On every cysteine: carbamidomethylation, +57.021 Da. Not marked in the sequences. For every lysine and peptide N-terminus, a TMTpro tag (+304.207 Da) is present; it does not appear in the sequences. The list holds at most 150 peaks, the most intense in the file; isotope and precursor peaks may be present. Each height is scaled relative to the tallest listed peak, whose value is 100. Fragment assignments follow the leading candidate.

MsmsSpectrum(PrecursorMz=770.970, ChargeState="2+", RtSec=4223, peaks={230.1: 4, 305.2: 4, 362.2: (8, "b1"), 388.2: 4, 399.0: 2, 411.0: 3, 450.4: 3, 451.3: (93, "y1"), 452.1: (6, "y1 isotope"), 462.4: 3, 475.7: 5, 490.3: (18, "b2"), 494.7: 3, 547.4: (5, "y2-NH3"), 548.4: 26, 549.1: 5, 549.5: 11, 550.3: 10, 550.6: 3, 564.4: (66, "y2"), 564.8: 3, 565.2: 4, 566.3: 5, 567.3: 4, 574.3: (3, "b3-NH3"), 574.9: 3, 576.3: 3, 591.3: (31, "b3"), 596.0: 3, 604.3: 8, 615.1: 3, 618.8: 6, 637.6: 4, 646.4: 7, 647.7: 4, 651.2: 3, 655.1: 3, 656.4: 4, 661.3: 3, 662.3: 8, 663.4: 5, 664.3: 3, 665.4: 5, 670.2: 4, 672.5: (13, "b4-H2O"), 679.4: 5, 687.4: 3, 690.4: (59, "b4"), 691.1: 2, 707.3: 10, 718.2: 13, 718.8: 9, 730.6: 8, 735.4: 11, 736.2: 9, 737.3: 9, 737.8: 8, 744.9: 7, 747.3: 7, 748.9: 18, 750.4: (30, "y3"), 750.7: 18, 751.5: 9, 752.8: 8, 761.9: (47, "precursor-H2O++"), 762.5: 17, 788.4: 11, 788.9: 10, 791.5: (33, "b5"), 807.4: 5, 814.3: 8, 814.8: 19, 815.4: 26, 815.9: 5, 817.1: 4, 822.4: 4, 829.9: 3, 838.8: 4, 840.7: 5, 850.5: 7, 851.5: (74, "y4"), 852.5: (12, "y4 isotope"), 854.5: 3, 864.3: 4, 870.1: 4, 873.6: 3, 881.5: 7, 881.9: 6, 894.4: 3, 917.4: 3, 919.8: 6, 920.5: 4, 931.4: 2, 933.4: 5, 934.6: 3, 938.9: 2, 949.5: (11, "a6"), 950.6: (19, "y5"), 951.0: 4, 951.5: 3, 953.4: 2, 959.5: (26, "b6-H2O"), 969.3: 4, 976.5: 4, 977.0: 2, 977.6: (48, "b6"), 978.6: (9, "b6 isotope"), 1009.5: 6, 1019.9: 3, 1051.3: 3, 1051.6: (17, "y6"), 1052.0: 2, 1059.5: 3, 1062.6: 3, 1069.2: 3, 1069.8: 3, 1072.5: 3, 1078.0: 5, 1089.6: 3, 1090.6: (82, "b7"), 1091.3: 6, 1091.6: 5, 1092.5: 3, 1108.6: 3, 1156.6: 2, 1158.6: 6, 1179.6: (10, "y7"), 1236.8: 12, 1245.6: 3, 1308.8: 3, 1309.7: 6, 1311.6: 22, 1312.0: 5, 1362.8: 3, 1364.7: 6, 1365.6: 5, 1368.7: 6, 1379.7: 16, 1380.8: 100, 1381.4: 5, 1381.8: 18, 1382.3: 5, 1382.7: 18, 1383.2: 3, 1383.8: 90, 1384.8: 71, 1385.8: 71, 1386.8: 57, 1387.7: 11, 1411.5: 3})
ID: GQTVTWIK
Probability: 99%
PTMs: only the fixed ones | Formula: C59[13C]14H119N13[15N]4O18 | Explained intensity: 39% | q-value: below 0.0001 | Neutral mass: 1539.925 Da | Residues whose order the peaks leave open: none

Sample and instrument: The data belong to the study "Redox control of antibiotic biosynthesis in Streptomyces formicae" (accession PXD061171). In terms of species, the sample is from Streptomyces formicae. Recorded for this sample: material: whole-cell biomass; medium: SFM agar; time: 5 days growth. The digest was prepared with trypsin. MS/MS on Orbitrap Eclipse, fragmentation by CID. Low-resolution MS/MS; allow 0.5 m/z on fragment masses.